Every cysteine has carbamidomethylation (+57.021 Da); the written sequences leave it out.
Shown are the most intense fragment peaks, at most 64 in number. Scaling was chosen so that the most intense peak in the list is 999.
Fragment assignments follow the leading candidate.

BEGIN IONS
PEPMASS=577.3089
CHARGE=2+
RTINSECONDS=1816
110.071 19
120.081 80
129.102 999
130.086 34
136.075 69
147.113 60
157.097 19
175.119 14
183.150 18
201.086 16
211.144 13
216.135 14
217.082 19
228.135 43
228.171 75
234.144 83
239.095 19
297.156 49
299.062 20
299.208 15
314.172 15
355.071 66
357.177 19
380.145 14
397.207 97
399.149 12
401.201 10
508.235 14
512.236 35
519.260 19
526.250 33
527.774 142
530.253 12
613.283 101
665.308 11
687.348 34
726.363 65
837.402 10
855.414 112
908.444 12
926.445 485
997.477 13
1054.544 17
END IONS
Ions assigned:
147.113 → y_1
234.144 → y_2
397.207 → y_3
526.250 → y_4
613.283 → y_5
726.363 → y_6
855.414 → y_7
926.445 → y_8
1054.544 → y_9
527.774 → y_9++
228.171 → b_2
299.208 → b_3
129.102 → y_1-H2O
130.086 → y_1-NH3
216.135 → y_2-H2O
508.235 → y_4-H2O
837.402 → y_7-H2O
908.444 → y_8-H2O
519.260 → y_9-NH3++
211.144 → b_2-NH3
201.086 → AE internal
217.082 → SE internal
314.172 → AEI internal
380.145 → SEY internal
401.201 → AEIS internal
136.075 → Imm-Y
Peptide candidates:
1. VKAEISEYSK 0.99
PTMs: none
Formula: C51H84N12O18
Calculated mass: 1152.6027 Da
Bonds covered: 9 of 9
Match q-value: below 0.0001
Species: Solanum lycopersicum
Order not fixed by the main ion series: none

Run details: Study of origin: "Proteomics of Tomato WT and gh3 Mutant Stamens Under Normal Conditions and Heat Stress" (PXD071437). This sample is of Solanum lycopersicum origin. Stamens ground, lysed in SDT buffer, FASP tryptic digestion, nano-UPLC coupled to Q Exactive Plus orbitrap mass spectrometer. Proteins were cut into peptides with trypsin.